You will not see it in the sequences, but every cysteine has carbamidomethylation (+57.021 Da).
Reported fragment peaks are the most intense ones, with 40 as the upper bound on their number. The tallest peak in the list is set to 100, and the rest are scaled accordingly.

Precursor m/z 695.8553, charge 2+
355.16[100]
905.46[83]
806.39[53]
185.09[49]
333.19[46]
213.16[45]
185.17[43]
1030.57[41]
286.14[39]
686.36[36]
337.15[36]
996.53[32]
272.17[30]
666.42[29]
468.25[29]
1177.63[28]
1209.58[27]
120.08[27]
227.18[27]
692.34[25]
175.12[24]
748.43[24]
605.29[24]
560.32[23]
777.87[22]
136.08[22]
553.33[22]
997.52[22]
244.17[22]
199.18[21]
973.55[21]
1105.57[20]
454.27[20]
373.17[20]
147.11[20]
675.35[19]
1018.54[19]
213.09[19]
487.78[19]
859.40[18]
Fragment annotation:
147.11 y1 +K
333.19 y2 +W
560.32 y5 +GAV
675.35 y6 +D
806.39 y7 +M
905.46 y8 +V
1018.54 y9 +I
1105.57 y10 +S
185.09 b2 +(+26)-TG
286.14 b3 +T
373.17 b4 +S
355.16 b4-H2O
468.25 b5-H2O
185.17 IV-CO internal
213.16 IV internal
Potential peptides:
* (+26)-TGTSIVMDGAVWK [85%]
* another sequence or form [15%]
Mods: an acetaldehyde adduct on the N-terminus
Calculated mass: 1389.6962 Da
Precursor mass error: -0.1 ppm
Share of listed intensity explained: 49%
Bonds covered: 9 of 12
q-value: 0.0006
Taxon: Synechocystis sp.
Precursor neutral mass: 1389.696 Da

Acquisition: The sample material stems from Synechocystis sp. PCC 6803 substr. GT-I. Sample conditions: strain: PCC 6803 substrain GT-I; material: cells; medium: BG-11; setting: turbidostat photobioreactor, artificial day-night light regime, 7% CO2. The enzyme used for digestion was trypsin. Peptides were fragmented with HCD and the spectra were recorded on Q Exactive HF.